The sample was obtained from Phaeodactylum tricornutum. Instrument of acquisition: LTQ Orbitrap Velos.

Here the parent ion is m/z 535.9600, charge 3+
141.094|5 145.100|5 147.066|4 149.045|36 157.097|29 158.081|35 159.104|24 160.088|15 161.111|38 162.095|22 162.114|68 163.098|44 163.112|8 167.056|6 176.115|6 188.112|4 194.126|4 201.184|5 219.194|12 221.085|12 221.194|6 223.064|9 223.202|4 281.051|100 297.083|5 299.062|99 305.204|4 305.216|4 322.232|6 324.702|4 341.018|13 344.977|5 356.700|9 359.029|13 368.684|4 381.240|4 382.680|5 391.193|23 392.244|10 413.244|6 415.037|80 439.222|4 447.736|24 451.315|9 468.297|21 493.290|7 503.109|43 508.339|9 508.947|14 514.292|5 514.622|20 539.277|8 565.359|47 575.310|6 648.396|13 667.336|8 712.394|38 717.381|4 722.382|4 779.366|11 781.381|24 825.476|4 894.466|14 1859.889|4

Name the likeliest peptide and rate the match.
1. (itraq8)-SM(ox)QNLM(ox)GGK(itraq8) 99%

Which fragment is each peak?
451.315: y1 | 508.339: y2 | 565.359: y3 | 712.394: y4 | 356.700: y4++ | 825.476: y5 | 413.244: y5++ | 392.244: b1 | 539.277: b2 | 667.336: b3 | 781.381: b4 | 894.466: b5 | 648.396: y4-CH4SO | 324.702: y4-CH4SO++ | 381.240: y5-CH4SO++ | 717.381: b4-CH4SO | 514.622: precursor-CH4SO+++ | 305.216: cleaved tag

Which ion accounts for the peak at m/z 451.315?
The peak at m/z 451.315 belongs to y1, i.e. the last residue (K), charge 1+.

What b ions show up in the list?
b1, b2, b3, b4 and b5.

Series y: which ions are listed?
y1, y2, y3, y4 and y5.

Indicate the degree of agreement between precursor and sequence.
The calculated m/z is 535.9565, so the error is +6.6 ppm.